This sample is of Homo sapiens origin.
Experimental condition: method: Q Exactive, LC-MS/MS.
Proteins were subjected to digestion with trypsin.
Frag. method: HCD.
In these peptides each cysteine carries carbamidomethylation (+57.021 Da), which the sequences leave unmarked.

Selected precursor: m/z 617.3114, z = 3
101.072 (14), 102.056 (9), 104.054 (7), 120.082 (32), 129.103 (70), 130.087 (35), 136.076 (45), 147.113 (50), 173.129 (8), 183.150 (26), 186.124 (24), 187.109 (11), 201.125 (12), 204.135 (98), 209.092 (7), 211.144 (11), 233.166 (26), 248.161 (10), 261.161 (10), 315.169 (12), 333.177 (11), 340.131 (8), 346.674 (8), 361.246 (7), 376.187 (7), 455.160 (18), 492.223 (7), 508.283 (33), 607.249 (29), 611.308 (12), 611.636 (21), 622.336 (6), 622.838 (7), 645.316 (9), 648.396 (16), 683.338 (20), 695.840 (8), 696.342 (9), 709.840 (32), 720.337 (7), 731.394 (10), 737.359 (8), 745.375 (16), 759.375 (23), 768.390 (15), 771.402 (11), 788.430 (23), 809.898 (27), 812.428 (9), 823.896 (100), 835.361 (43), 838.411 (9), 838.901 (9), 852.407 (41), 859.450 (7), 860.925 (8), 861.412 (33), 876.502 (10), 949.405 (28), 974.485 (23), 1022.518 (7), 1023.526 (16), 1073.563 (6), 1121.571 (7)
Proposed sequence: YGRDDIDNIAREVEGK - 99%
Chemical formula: C77H124N24O29
Calculated monoisotopic mass: 1848.8966 Da
Precursor mass error: +8.5 ppm
Intensity explained: 62%
Backbone bonds with an ion: 11 of 15
Protein match: SWI/SNF-related matrix-associated actin-dependent regulator of chromatin subfamily A member 1 (SMARCA1, P28370)
Taxon: Homo sapiens
Order taken from the database: Y1-D4, A10-R11
Annotation: 102.06 -> immonium E, 129.10 -> y1-H2O, 130.09 -> y1-NH3, 136.08 -> immonium Y, 147.11 -> y1, 186.12 -> y2-H2O, 187.11 -> y2-NH3, 204.14 -> y2, 315.17 -> y3-H2O, 333.18 -> y3, 492.22 -> b4, 508.28 -> y9 2+, 607.25 -> b5, 611.31 -> parent-H2O 3+, 611.64 -> parent-NH3 3+, 622.34 -> y11 2+, 622.84 -> y11 2+ M+1, 645.32 -> b11 2+, 709.84 -> b12 2+, 720.34 -> b6, 759.38 -> b13 2+, 771.40 -> y7-NH3, 788.43 -> y7, 823.90 -> b14 2+, 835.36 -> b7, 852.41 -> b15 2+, 949.41 -> b8